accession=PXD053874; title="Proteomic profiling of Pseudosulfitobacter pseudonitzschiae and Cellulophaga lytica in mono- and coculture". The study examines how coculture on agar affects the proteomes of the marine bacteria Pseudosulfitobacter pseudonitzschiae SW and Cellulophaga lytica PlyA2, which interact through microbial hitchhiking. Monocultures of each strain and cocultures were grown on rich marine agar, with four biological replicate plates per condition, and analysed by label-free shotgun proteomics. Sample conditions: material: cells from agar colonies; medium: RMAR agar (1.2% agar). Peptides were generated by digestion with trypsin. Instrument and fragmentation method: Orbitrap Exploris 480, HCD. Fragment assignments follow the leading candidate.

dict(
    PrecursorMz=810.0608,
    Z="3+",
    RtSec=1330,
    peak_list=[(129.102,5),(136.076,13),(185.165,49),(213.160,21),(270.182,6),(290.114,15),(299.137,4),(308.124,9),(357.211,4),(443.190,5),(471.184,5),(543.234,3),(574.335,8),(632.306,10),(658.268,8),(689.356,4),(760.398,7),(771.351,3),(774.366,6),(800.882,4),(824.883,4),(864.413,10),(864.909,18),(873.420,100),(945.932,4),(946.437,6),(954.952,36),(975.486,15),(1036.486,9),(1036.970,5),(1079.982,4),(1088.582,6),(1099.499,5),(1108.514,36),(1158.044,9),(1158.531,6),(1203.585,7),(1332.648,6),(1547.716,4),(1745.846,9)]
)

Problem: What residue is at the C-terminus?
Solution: Lysine (K).

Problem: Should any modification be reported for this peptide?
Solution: No, nothing to report.

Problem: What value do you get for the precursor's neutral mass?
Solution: In daltons, 2427.161, from (m/z − 1.00728) × 3.

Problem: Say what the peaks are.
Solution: 574.335: y5, 689.356: y6, 760.398: y7, 975.486: y9, 1088.582: y10, 1203.585: y11, 1332.648: y12, 1547.716: y14, 774.366: y14++, 824.883: y15++, 1745.846: y16, 873.420: y16++, 954.952: y17++, 1036.486: y18++, 1079.982: y19++, 1108.514: y20++, 1158.044: y21++, 213.160: b2, 270.182: b3, 357.211: b4, 129.102: y1-H2O, 864.413: y16-H2O++, 864.909: y16-NH3++, 945.932: y17-H2O++, 946.437: y17-NH3++, 1099.499: y20-H2O++, 185.165: a2, 290.114: int GSY-H2O, 308.124: int GSY, 658.268: int PTSQED, 136.076: Y immonium

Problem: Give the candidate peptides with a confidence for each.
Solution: IVGSYYPTSQEDITNADNANKK
How sure: 99%

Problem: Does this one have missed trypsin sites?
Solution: 1, after K21.